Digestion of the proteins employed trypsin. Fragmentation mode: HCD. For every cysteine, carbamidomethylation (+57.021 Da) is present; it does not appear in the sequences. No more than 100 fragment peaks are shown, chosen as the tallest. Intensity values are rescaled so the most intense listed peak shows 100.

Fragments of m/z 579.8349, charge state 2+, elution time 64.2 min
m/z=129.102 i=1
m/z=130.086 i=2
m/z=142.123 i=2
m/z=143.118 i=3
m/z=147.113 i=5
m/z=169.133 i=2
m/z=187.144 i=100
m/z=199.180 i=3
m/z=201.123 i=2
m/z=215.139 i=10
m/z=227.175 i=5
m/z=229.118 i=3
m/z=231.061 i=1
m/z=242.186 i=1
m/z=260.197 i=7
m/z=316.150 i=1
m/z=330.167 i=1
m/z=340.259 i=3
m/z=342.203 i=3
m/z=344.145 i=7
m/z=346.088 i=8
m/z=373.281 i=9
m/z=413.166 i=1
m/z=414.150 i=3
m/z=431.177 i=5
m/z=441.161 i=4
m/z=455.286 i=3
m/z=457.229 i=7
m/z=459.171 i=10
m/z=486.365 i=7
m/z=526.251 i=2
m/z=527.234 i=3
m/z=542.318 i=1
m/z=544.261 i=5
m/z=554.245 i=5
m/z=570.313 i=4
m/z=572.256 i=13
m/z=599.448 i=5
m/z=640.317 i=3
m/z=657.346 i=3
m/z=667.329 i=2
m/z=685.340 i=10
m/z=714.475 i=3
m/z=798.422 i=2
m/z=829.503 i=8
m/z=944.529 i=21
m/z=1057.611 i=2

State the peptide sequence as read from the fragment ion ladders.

Since the precursor at m/z 579.8349 has charge 2+, its neutral mass is 1157.655 Da.

y series, reading in from the C-terminus, initial value water plus a proton (19.018):
y1 147.113: +128.095 = K
y2 260.197: +113.084 = L/I
y3 373.281: +113.084 = L/I
y4 486.365: +113.084 = L/I
y5 599.448: +113.083 = L/I
y6 714.475: +115.027 = D
y7 829.503: +115.028 = perhaps D
y8 944.529: +115.026 = D
y9 1057.611: +113.082 = L/I
Step from the last y ion to MH+: 101.05 = T

Reading the b ions from the N-terminus, with a proton (1.007) as the start:
b2 215.139: +214.132 = a gap, perhaps L/I + T
b3 330.167: +115.028 = D

Together the steps give TLD<gap 115.028>DLLLLK, with each open stretch written as its mass. Each L may be isoleucine.

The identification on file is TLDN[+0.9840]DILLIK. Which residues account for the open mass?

N[+0.9840] weighs 115.027, for the gap of 115.028.
Peptide mass: 1157.654 Da (calculated).

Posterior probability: 99%
Fragment assignments:
| m/z | ion |
|---|---|
| 147.113 | y1 |
| 260.197 | y2 |
| 373.281 | y3 |
| 486.365 | y4 |
| 599.448 | y5 |
| 714.475 | y6 |
| 829.503 | y7 |
| 944.529 | y8 |
| 1057.611 | y9 |
| 215.139 | b2 |
| 330.167 | b3 |
| 129.102 | y1-H2O |
| 130.086 | y1-NH3 |
| 242.186 | y2-H2O |
| 187.144 | a2 |
| 199.180 | int IL-CO |
| 201.123 | int LD-CO |
| 227.175 | int IL |
| 229.118 | int LD |
| 231.061 | int DN[+0.9840] |
| 340.259 | int ILL |
| 342.203 | int DIL |
| 344.145 | int LDN[+0.9840] |
| 346.088 | int DN[+0.9840]D |
| 455.286 | int DILL |
| 457.229 | int N[+0.9840]DIL |
| 459.171 | int LDN[+0.9840]D |